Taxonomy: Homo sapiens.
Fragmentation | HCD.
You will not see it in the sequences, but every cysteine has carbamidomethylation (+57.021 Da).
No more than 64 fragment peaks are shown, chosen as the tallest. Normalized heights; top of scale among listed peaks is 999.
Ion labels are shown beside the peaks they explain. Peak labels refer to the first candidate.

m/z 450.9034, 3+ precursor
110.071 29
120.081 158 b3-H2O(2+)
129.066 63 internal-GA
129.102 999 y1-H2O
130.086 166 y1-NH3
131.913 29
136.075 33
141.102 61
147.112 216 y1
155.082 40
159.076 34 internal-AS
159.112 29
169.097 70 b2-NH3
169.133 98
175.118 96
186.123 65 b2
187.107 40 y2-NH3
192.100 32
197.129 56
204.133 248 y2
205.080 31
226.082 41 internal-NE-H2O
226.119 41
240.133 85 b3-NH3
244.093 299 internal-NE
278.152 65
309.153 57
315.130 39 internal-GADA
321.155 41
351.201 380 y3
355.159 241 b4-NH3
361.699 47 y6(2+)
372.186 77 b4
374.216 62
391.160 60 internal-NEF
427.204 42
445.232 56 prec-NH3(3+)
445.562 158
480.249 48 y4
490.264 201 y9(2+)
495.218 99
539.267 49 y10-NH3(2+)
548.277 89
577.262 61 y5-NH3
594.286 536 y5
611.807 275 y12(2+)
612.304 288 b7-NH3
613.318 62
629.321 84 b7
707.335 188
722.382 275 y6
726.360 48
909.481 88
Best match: KGADASVKNEFGK
Posterior probability: 99%
Runners-up: none in contention
Elemental formula: C58H95N17O20
Monoisotopic mass: 1349.6939 Da
Error: -4.1 ppm
Intensity explained: 77%
Backbone bonds with an ion: 9 of 12
Protein match: Fibronectin type 3 and ankyrin repeat domains protein 1 (FANK1, Q8TC84)
Protein positions: 300-312
Organism: Homo sapiens
Order not shown by the fragments: A3-D4, A5-V7